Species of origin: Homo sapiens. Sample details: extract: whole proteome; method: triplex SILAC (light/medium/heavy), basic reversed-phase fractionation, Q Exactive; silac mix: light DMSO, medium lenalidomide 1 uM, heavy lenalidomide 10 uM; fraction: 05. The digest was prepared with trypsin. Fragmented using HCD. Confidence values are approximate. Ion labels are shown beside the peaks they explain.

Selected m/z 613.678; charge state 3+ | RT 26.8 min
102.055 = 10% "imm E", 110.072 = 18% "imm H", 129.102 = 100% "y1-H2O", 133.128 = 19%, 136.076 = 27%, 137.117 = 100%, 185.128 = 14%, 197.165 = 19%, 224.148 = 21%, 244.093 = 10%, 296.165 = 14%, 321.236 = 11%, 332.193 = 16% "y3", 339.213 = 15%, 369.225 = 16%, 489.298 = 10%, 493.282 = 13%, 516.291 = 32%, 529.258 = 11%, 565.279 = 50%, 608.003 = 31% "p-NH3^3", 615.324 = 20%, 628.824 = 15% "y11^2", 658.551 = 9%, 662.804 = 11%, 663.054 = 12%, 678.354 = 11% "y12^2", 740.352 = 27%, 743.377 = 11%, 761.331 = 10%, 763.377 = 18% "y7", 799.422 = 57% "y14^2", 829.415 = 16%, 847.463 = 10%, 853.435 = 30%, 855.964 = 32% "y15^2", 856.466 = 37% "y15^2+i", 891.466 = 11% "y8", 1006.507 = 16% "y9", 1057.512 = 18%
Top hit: KILEVHIDKGMKDGQK
Confidence: 99%
Modified residues: none
Explained intensity: 40%
Protein match: DnaJ homolog subfamily A member 1 (DNAJA1, P31689)
Residues: 206-221
Organism: Homo sapiens
Measured neutral mass: 1838.012 Da
Residues whose order the peaks leave open: L3-E4, H6-I7, G10-D13, G14-K16